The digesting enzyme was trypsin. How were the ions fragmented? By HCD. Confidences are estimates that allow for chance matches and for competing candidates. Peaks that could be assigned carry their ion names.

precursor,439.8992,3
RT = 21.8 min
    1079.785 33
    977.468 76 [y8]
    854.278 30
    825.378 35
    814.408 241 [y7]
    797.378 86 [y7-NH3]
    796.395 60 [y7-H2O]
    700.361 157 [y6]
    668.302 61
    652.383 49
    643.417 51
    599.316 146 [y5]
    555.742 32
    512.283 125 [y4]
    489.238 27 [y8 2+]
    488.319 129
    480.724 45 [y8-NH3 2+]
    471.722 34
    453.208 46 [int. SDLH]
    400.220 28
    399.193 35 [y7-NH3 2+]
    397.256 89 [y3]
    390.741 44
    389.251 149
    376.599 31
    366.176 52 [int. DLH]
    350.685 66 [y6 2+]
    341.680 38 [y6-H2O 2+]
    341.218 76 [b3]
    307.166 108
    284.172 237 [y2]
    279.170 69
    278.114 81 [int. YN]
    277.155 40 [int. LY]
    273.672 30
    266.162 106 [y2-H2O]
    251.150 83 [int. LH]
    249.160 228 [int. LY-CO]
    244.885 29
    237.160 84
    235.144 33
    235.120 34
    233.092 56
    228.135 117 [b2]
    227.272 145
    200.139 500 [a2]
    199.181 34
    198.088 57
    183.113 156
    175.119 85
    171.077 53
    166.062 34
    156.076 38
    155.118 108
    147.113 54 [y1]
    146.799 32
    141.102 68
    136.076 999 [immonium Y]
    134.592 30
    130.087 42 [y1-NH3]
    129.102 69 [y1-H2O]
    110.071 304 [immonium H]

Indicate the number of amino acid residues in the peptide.
11 residues.

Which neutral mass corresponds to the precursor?
1316.676 Da, i.e. (m/z − 1.00728) × 3.

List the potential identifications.
NLLYNTSDLHK
Chance of being right: 99%

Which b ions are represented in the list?
b2 and b3.

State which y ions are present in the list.
y1, y2, y3, y4, y5, y6, y7 and y8.